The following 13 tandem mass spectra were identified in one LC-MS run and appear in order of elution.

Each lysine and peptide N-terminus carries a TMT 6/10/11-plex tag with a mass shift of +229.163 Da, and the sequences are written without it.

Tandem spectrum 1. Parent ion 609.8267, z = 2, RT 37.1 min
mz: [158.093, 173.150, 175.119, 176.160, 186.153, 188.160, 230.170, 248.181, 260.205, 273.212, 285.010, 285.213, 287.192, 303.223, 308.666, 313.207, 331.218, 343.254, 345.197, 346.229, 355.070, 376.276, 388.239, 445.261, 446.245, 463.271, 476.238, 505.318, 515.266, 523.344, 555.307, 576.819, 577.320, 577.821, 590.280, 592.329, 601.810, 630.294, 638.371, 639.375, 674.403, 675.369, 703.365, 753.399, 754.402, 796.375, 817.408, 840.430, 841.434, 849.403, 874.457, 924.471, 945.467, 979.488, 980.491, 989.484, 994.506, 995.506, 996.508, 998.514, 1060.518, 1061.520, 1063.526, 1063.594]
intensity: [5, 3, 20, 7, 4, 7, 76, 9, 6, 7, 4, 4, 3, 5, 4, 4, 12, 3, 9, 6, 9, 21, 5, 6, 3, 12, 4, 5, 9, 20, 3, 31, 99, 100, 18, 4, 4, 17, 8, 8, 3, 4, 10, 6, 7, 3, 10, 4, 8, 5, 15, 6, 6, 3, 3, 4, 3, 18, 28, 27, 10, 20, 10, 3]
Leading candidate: DMNLNQVR (90%)
Molecular formula: C47[13C]4H88N15[15N]O16S
Precursor mass error: -0.1 ppm
Residues whose order the peaks leave open: none
Fragment annotation: y1-NH3 (158.093) | y1 (175.119) | tag ion (230.170) | b1 (345.197) | b2 (476.238) | b3 (590.280) | a4 (675.369) | b4 (703.365) | b5 (817.408) | y7 (874.457) | b6 (945.467)

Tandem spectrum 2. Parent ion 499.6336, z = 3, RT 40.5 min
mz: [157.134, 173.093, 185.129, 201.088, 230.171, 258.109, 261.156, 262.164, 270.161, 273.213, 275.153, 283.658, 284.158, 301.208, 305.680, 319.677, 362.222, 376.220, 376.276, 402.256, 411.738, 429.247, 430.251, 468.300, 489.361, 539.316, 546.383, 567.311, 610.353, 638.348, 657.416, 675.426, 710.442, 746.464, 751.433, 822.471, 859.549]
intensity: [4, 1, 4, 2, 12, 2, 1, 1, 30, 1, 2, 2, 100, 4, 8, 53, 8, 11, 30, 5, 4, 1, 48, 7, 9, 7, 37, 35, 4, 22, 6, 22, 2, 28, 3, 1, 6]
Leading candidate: AEHALAEGLK (99%)
Molecular formula: C61[13C]8H115N15[15N]2O19
Precursor mass error: +1.7 ppm
Residues whose order the peaks leave open: none
Fragment annotation: int(AL-CO) (157.134) | int(AE-CO) (173.093) | int(AL) (185.129) | int(AE) (201.088) | tag ion (230.171) | int(AEG) (258.109) | a1 (273.213) | b3-H2O^2 (275.153) | b3^2 (284.158) | b1 (301.208) | b4^2 (319.677) | b5^2 (376.220) | y1 (376.276) | a2 (402.256) | b6^2 (411.738) | b2 (430.251) | y2 (489.361) | a3 (539.316) | y3 (546.383) | b3 (567.311) | a4 (610.353) | b4 (638.348) | y4-H2O (657.416) | y4 (675.426) | y5 (746.464) | b5 (751.433) | b6 (822.471) | y6 (859.549)

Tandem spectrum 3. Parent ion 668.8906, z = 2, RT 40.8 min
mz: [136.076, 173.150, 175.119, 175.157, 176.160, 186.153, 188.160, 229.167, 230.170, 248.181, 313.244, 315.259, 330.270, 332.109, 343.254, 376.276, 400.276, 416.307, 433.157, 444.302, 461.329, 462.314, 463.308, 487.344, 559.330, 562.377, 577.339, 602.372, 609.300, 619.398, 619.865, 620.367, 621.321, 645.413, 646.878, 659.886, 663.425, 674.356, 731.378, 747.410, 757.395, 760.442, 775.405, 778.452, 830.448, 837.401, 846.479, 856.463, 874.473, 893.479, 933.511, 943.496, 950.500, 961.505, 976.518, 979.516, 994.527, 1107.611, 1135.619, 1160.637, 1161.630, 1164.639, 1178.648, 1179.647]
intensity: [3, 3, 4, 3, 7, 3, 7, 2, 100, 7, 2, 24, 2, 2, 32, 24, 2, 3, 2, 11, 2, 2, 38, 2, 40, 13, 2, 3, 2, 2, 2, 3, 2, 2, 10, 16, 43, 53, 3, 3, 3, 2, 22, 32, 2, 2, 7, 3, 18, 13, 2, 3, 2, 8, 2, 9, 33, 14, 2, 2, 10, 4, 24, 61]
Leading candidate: LTDDTVSK (99%)
Molecular formula: C52[13C]8H103N11[15N]2O20
Precursor mass error: +1.1 ppm
Residues whose order the peaks leave open: none
Fragment annotation: tag ion (230.170) | a1 (315.259) | int(TDD) (332.109) | b1 (343.254) | y1 (376.276) | a2 (416.307) | int(TDDT) (433.157) | b2 (444.302) | y2 (463.308) | b3 (559.330) | y3 (562.377) | y4-H2O (645.413) | prec-H2O^2 (659.886) | y4 (663.425) | b4 (674.356) | a5 (747.410) | b5-H2O (757.395) | y5-H2O (760.442) | b5 (775.405) | y5 (778.452) | a6 (846.479) | b6-H2O (856.463) | b6 (874.473) | y6 (893.479) | a7 (933.511) | b7-H2O (943.496) | b7 (961.505) | y7-H2O (976.518) | y7 (994.527)

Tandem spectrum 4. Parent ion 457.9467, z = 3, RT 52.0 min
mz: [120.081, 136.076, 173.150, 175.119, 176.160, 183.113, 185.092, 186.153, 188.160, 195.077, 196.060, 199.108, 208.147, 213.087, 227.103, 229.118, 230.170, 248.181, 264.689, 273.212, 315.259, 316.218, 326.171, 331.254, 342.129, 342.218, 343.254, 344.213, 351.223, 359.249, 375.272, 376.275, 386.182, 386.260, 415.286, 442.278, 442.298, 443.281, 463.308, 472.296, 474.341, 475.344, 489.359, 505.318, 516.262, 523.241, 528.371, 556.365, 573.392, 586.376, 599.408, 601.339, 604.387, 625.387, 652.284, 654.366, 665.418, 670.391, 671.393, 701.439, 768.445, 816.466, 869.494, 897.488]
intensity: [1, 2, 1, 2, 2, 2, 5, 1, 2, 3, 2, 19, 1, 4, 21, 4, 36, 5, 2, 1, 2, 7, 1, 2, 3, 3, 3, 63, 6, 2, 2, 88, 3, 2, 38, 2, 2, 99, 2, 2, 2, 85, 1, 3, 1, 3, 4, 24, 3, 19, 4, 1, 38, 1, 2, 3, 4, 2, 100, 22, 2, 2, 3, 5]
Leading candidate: NVIDPEVK (99%)
Molecular formula: C56[13C]8H108N12[15N]2O18
Precursor mass error: +0.6 ppm
Residues whose order the peaks leave open: none
Fragment annotation: int(DP-CO) (185.092) | int(PE-CO) (199.108) | int(DP) (213.087) | int(PE) (227.103) | int(ID) (229.118) | tag ion (230.170) | a1 (316.218) | int(IDP) (326.171) | int(DPE) (342.129) | y4-H2O^2 (342.218) | b1 (344.213) | y4^2 (351.223) | y1-NH3 (359.249) | y1 (376.275) | a2 (415.286) | b2 (443.281) | y2 (475.344) | a3 (528.371) | b3 (556.365) | y3-H2O (586.376) | y3 (604.387) | b4-NH3 (654.366) | b4 (671.393) | y4 (701.439) | b5 (768.445) | y5 (816.466) | a6 (869.494) | b6 (897.488)

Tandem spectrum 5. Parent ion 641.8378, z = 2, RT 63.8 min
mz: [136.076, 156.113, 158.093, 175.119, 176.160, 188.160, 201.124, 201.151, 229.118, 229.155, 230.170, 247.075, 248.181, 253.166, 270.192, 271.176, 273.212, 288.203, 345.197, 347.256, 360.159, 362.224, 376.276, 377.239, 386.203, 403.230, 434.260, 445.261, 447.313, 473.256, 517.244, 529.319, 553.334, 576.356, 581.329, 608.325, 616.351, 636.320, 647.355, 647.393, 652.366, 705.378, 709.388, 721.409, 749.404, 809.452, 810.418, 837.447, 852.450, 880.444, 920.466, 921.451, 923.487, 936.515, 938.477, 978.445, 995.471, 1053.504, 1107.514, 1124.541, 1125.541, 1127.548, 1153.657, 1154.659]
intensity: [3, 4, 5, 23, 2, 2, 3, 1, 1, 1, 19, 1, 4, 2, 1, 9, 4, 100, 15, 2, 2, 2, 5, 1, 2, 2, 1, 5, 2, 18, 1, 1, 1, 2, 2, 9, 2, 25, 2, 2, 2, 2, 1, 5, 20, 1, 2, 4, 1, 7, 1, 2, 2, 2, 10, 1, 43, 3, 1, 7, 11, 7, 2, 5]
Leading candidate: DQYLMDLR (99%)
Molecular formula: C53[13C]4H92N13[15N]O17S
Precursor mass error: +1.6 ppm
Residues whose order the peaks leave open: none
Fragment annotation: Y immonium (136.076) | y1-NH3 (158.093) | y1 (175.119) | int(DL-CO) (201.124) | int(DL) (229.118) | tag ion (230.170) | int(MD) (247.075) | y2-H2O (270.192) | y2-NH3 (271.176) | y2 (288.203) | b1 (345.197) | int(LMD) (360.159) | y3-NH3 (386.203) | y3 (403.230) | a2 (445.261) | b2 (473.256) | y4-NH3 (517.244) | a3 (608.325) | b3 (636.320) | y5 (647.355) | a4 (721.409) | b4 (749.404) | y6 (810.418) | a5 (852.450) | b5 (880.444) | y7-H2O (920.466) | y7-NH3 (921.451) | y7 (938.477) | b6-NH3 (978.445) | b6 (995.471)

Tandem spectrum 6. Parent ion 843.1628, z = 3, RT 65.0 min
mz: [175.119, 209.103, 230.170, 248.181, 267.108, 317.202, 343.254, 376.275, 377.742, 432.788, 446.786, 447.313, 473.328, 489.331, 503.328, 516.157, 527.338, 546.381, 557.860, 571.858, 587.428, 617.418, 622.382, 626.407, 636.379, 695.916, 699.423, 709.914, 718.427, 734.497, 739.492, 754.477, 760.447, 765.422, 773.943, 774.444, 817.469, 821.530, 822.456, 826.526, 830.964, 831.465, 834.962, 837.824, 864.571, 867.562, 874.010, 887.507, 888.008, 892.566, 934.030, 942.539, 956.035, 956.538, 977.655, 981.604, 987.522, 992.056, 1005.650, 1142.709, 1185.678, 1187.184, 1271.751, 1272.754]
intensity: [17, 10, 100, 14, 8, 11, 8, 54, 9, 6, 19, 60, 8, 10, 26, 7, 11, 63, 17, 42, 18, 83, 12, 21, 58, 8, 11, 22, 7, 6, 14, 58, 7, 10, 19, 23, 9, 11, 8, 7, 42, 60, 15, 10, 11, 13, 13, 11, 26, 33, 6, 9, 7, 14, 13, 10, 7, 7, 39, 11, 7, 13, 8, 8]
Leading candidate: KFSAIHEFQNLHAVAK (99%)
Molecular formula: C109[13C]12H190N27[15N]3O28
Precursor mass error: -0.5 ppm
Residues whose order the peaks leave open: none
Fragment annotation: int(HA) (209.103) | tag ion (230.170) | int(HE) (267.108) | y1 (376.275) | y5^2 (377.742) | b4^2 (446.786) | y2 (447.313) | b5^2 (503.328) | y3 (546.381) | b6^2 (571.858) | b1 (587.428) | y4 (617.418) | b7^2 (636.379) | b8^2 (709.914) | b2 (734.497) | y5 (754.477) | b9^2 (773.943) | b9^2 iso1 (774.444) | b3 (821.530) | b10-NH3^2 (822.456) | b10^2 (830.964) | b10^2 iso1 (831.465) | a4 (864.571) | y6 (867.562) | b11^2 (887.507) | b4 (892.566) | b12^2 (956.035) | b12^2 iso1 (956.538) | a5 (977.655) | y7 (981.604) | b5 (1005.650) | b6 (1142.709) | b7 (1271.751) | b7 iso1 (1272.754)

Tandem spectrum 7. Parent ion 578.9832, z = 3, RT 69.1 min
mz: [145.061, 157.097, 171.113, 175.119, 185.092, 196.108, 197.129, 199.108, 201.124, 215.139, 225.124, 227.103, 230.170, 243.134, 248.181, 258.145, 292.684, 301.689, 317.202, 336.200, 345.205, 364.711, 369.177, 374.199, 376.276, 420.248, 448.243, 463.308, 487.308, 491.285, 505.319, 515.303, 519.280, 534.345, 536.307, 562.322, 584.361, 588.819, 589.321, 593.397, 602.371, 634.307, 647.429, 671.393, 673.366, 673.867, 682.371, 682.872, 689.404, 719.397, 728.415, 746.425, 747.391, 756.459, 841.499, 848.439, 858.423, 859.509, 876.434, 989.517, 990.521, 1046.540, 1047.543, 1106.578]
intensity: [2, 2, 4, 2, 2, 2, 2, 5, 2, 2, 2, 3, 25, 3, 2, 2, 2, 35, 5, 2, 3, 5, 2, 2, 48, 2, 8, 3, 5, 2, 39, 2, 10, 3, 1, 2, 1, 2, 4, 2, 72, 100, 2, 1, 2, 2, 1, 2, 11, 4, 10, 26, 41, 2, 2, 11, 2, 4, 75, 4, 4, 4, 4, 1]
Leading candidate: SMADLELGSPEK (99%)
Molecular formula: C69[13C]8H129N15[15N]2O25S
Precursor mass error: +0.1 ppm
Residues whose order the peaks leave open: none
Fragment annotation: int(GS) (145.061) | int(SP-CO) (157.097) | int(LG) (171.113) | int(SP) (185.092) | int(PE-CO) (199.108) | int(LE-CO) (215.139) | int(LE-H2O) (225.124) | int(PE) (227.103) | tag ion (230.170) | int(LE) (243.134) | int(LGS) (258.145) | y3-H2O^2 (292.684) | y3^2 (301.689) | b1 (317.202) | y4-H2O^2 (336.200) | y4^2 (345.205) | y5-H2O^2 (364.711) | y1 (376.276) | a2 (420.248) | b2 (448.243) | y2-H2O (487.308) | a3 (491.285) | y2 (505.319) | b3 (519.280) | y3-H2O (584.361) | y3 (602.371) | b4 (634.307) | y4-H2O (671.393) | y4 (689.404) | a5 (719.397) | y5-H2O (728.415) | y5 (746.425) | b5 (747.391) | y6-H2O (841.499) | a6 (848.439) | b6-H2O (858.423) | y6 (859.509) | b6 (876.434) | b7 (989.517) | b7 iso1 (990.521) | b8 (1046.540) | b8 iso1 (1047.543)

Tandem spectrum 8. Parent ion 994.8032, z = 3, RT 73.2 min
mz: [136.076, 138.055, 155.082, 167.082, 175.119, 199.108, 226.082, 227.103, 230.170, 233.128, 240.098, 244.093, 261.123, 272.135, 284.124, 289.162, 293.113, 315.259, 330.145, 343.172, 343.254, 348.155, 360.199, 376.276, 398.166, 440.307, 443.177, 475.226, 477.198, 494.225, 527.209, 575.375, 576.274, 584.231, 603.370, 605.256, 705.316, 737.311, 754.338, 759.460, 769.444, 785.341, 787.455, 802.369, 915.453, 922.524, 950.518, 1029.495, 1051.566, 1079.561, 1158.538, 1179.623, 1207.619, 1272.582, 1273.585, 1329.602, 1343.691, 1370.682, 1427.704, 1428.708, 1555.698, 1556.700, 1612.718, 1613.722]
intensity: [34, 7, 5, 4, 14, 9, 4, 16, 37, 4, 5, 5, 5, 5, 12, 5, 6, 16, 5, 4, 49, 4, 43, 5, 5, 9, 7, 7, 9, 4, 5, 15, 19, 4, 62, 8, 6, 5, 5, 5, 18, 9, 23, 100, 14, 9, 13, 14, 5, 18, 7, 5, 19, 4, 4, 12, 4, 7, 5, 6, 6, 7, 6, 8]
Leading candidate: LPYPSYEQYGPEGNENLPETDANR (99%)
Molecular formula: C128[13C]4H193N32[15N]O46
Precursor mass error: -0.1 ppm
Residues whose order the peaks leave open: P4-S5, P11-E12
Fragment annotation: Y immonium (136.076) | int(GP) (155.082) | y1 (175.119) | int(PE-CO) (199.108) | int(NE-H2O) (226.082) | int(PE) (227.103) | tag ion (230.170) | int(PY-CO) (233.128) | int(NE) (244.093) | int(PY) (261.123) | y2-NH3 (272.135) | int(GPE) (284.124) | y2 (289.162) | int(YE) (293.113) | a1 (315.259) | int(YPS-H2O) (330.145) | y3-NH3 (343.172) | b1 (343.254) | int(YPS) (348.155) | y3 (360.199) | int(PEGN) (398.166) | b2 (440.307) | int(PETD) (443.177) | y4 (475.226) | int(PSYE) (477.198) | int(PEGNE) (527.209) | a3 (575.375) | y5 (576.274) | int(YEQY) (584.231) | b3 (603.370) | int(PSYEQ) (605.256) | y6 (705.316) | int(PYPSYE) (737.311) | a5 (759.460) | b5-H2O (769.444) | y7-NH3 (785.341) | b5 (787.455) | y7 (802.369) | y8 (915.453) | a6 (922.524) | b6 (950.518) | y9 (1029.495) | a7 (1051.566) | b7 (1079.561) | y10 (1158.538) | a8 (1179.623) | b8 (1207.619) | y11 (1272.582) | y11 iso1 (1273.585) | y12 (1329.602) | b9 (1370.682) | b10 (1427.704) | b10 iso1 (1428.708) | y14 (1555.698) | y14 iso1 (1556.700) | y15 (1612.718) | y15 iso1 (1613.722)

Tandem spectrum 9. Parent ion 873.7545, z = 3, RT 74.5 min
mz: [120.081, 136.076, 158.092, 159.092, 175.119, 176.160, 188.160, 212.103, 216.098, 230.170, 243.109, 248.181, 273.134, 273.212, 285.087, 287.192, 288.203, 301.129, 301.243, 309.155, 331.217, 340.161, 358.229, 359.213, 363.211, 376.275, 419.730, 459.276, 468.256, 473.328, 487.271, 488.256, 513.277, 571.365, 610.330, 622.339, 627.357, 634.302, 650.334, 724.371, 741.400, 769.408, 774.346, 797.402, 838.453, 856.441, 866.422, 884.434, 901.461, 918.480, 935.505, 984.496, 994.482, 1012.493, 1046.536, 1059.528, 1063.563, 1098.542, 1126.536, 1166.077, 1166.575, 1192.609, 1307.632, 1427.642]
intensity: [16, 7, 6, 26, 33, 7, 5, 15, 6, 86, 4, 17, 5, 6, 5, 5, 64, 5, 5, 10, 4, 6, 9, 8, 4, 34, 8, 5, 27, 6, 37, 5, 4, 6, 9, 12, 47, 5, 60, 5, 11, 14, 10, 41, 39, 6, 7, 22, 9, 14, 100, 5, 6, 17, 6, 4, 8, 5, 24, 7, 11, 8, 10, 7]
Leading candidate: GAEYFSQNWDEQPPNPNQLR (99%)
Molecular formula: C113[13C]4H168N31[15N]O37
Precursor mass error: +2.4 ppm
Residues whose order the peaks leave open: P16-Q18
Fragment annotation: F immonium (120.081) | Y immonium (136.076) | y1-NH3 (158.092) | W immonium (159.092) | y1 (175.119) | int(PN) (212.103) | int(SQ) (216.098) | tag ion (230.170) | int(QN) (243.109) | int(NW-CO) (273.134) | b1 (287.192) | y2 (288.203) | int(NW) (301.129) | int(PPN) (309.155) | int(PNQ) (340.161) | b2 (358.229) | y7^2 (419.730) | a3 (459.276) | y8^2 (468.256) | b3 (487.271) | y4-NH3 (513.277) | y5-NH3 (610.330) | a4 (622.339) | y5 (627.357) | b4 (650.334) | y6-NH3 (724.371) | y6 (741.400) | a5 (769.408) | b5 (797.402) | y7 (838.453) | a6 (856.441) | b6-H2O (866.422) | b6 (884.434) | y8-NH3 (918.480) | y8 (935.505) | a7 (984.496) | b7-H2O (994.482) | b7 (1012.493) | y9-NH3 (1046.536) | y9 (1063.563) | a8 (1098.542) | b8 (1126.536) | y10 (1192.609) | y11 (1307.632) | b10 (1427.642)

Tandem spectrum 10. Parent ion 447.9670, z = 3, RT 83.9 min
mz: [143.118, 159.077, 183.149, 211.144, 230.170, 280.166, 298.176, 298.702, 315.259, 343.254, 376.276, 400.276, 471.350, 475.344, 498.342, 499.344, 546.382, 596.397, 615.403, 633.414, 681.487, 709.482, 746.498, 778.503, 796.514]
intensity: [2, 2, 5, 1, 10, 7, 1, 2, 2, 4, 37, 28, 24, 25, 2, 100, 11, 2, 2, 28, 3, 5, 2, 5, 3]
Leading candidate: LGVPISAVK (99%)
Molecular formula: C57[13C]8H114N12[15N]2O15
Precursor mass error: -0.4 ppm
Residues whose order the peaks leave open: none
Fragment annotation: int(SA) (159.077) | int(PI-CO) (183.149) | int(PI) (211.144) | tag ion (230.170) | int(PIS-H2O) (280.166) | int(PIS) (298.176) | a1 (315.259) | b1 (343.254) | y1 (376.276) | b2 (400.276) | a3 (471.350) | y2 (475.344) | b3 (499.344) | y3 (546.382) | b4 (596.397) | y4-H2O (615.403) | y4 (633.414) | a5 (681.487) | b5 (709.482) | y5 (746.498) | b6-H2O (778.503) | b6 (796.514)

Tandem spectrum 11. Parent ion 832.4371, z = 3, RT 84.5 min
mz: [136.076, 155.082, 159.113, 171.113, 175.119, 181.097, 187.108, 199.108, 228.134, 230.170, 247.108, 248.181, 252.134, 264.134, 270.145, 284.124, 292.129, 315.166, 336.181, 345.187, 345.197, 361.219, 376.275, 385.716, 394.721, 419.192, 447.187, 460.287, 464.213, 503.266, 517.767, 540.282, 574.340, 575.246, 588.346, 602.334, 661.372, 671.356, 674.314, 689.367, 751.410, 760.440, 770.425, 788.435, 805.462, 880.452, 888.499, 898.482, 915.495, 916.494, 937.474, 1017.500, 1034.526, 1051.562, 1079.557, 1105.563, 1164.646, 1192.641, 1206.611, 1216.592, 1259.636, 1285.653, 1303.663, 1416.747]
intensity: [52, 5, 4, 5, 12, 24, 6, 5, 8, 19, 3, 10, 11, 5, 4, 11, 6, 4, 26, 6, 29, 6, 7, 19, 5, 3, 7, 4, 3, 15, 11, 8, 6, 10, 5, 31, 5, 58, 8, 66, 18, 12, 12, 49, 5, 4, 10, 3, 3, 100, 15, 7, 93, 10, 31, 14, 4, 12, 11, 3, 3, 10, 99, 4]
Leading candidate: DGTVSVQYLPTAPGEYQVSVR (99%)
Molecular formula: C108[13C]4H176N27[15N]O36
Precursor mass error: -0.5 ppm
Residues whose order the peaks leave open: G2-T3, S19-V20
Fragment annotation: Y immonium (136.076) | int(PG) (155.082) | int(VS-CO) (159.113) | int(PT-CO) (171.113) | y1 (175.119) | int(PT-H2O) (181.097) | int(VS) (187.108) | int(PT) (199.108) | int(VQ) (228.134) | tag ion (230.170) | int(PTA-H2O) (252.134) | int(QY-CO) (264.134) | int(PTA) (270.145) | int(PGE) (284.124) | int(QY) (292.129) | int(SVQ) (315.166) | b1 (345.197) | y3 (361.219) | int(PGEY) (447.187) | y4 (460.287) | b3 (503.266) | y9^2 (517.767) | a4 (574.340) | int(PGEYQ) (575.246) | y5 (588.346) | b4 (602.334) | a5 (661.372) | b5-H2O (671.356) | int(PGEYQV) (674.314) | b5 (689.367) | y6 (751.410) | a6 (760.440) | b6-H2O (770.425) | b6 (788.435) | y7 (880.452) | a7 (888.499) | b7-H2O (898.482) | b7 (916.494) | y8 (937.474) | y9-NH3 (1017.500) | y9 (1034.526) | a8 (1051.562) | b8 (1079.557) | y10 (1105.563) | a9 (1164.646) | b9 (1192.641) | y11 (1206.611) | y12-H2O (1285.653) | y12 (1303.663) | y13 (1416.747)

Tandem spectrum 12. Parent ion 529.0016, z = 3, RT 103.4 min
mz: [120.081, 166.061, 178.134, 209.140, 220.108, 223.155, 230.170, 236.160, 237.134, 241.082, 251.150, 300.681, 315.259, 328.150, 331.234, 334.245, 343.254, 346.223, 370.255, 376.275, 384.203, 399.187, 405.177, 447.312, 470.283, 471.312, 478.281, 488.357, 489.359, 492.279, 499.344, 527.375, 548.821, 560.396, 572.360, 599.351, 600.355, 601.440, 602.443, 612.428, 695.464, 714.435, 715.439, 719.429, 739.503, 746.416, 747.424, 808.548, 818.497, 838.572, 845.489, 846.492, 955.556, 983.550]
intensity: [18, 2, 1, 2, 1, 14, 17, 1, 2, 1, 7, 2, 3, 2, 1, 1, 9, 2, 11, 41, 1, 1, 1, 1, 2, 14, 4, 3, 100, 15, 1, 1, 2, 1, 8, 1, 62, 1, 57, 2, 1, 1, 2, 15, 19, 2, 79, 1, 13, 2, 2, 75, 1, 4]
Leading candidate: LQEFVHILK (99%)
Molecular formula: C70[13C]8H127N15[15N]2O17
Precursor mass error: +1.6 ppm
Residues whose order the peaks leave open: none
Fragment annotation: F immonium (120.081) | int(VH-CO) (209.140) | int(HI-CO) (223.155) | tag ion (230.170) | int(VH) (237.134) | int(HI) (251.150) | a1 (315.259) | b1 (343.254) | y4^2 (370.255) | y1 (376.275) | int(FVH) (384.203) | int(QEF) (405.177) | b2 (471.312) | y2 (489.359) | b6^2 (492.279) | b7^2 (548.821) | a3 (572.360) | b3 (600.355) | y3 (602.443) | a4 (719.429) | y4 (739.503) | b4 (747.424) | a5 (818.497) | y5 (838.572) | b5 (846.492) | a6 (955.556) | b6 (983.550)

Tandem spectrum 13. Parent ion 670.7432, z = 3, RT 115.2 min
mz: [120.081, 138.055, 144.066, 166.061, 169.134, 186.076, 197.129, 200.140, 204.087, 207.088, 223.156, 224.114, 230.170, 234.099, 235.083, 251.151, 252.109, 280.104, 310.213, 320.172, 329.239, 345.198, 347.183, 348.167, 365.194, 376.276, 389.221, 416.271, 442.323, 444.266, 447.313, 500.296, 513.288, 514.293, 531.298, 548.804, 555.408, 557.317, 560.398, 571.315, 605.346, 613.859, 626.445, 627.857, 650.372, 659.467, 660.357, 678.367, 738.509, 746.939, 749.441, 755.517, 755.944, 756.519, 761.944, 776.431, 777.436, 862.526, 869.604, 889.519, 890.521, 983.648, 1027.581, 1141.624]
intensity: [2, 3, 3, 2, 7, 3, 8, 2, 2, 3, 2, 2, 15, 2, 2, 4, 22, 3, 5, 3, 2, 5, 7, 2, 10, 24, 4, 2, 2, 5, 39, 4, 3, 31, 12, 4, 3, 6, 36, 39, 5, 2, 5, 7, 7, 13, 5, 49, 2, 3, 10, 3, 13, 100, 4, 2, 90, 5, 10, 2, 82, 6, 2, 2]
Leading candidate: DVSFVIHNLPVIAK (99%)
Molecular formula: C89[13C]8H158N20[15N]2O23
Precursor mass error: -0.1 ppm
Residues whose order the peaks leave open: none
Fragment annotation: F immonium (120.081) | int(PV-CO) (169.134) | int(PV) (197.129) | int(IH-CO) (223.156) | int(HN-CO) (224.114) | tag ion (230.170) | int(IH) (251.151) | int(HN) (252.109) | int(LPV) (310.213) | b1 (345.198) | int(IHN) (365.194) | y1 (376.276) | a2 (416.271) | b2 (444.266) | y2 (447.313) | b3-H2O (513.288) | b7^2 (514.293) | b3 (531.298) | y3 (560.398) | b8^2 (571.315) | b9^2 (627.857) | a4 (650.372) | y4 (659.467) | b4-H2O (660.357) | b4 (678.367) | a5 (749.441) | y5 (756.519) | b5 (777.436) | a6 (862.526) | y6 (869.604) | b6 (890.521) | y7 (983.648) | b7 (1027.581) | b8 (1141.624)

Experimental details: Organism of origin: Drosophila melanogaster. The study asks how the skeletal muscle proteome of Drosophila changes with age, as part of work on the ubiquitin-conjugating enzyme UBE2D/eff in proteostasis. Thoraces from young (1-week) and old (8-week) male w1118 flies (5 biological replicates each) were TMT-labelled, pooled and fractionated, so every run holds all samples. Experimental condition: run type: fraction series; strain: w1118; material: thorax (skeletal muscle), male; mixed conditions: age 1 week and 8 weeks; fraction: 13. Proteolysis: trypsin. The mass spectrometer used was Orbitrap Fusion, with HCD as the fragmentation method.